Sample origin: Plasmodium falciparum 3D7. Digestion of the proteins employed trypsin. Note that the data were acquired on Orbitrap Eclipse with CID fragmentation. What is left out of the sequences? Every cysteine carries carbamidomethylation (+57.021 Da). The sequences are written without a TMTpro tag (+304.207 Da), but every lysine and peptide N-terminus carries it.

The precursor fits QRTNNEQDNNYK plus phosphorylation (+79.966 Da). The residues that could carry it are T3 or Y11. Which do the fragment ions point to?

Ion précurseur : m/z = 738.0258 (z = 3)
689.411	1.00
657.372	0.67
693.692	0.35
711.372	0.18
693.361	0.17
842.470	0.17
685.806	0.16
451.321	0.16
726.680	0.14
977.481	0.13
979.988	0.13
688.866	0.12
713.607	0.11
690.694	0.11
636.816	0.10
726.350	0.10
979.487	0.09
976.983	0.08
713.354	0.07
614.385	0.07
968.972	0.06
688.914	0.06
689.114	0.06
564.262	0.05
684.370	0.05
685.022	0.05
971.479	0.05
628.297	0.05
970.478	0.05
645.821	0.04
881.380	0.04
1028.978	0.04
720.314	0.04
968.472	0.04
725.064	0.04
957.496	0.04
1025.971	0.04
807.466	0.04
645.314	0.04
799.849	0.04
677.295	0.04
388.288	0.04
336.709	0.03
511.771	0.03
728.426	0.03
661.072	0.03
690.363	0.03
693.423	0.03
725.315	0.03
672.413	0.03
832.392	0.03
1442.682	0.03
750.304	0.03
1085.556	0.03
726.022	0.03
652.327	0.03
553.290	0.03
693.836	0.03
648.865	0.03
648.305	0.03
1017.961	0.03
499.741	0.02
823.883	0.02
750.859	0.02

ion(s): y2 at 614.385, b8^2 at 685.806 and y4 at 842.470 | fits: T3 | does not fit: Y11. The site is T3: QRT[Phospho]NNEQDNNYK.

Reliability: firm
Assigned peaks: b3-H3PO4^2 336.709, y1 451.321, b5^2 499.741, b6^2 564.262, y2 614.385, b7^2 628.297, b8-H3PO4^2 636.816, b3-H3PO4 672.413, b8-NH3^2 677.295, b8^2 685.806, b9-H3PO4^2 693.836, y3 728.426, b10-H3PO4^2 750.859, b10^2 799.849, b11-H3PO4^2 832.392, y4 842.470, b11^2 881.380, y5 957.496, y6 1085.556, y9 1442.682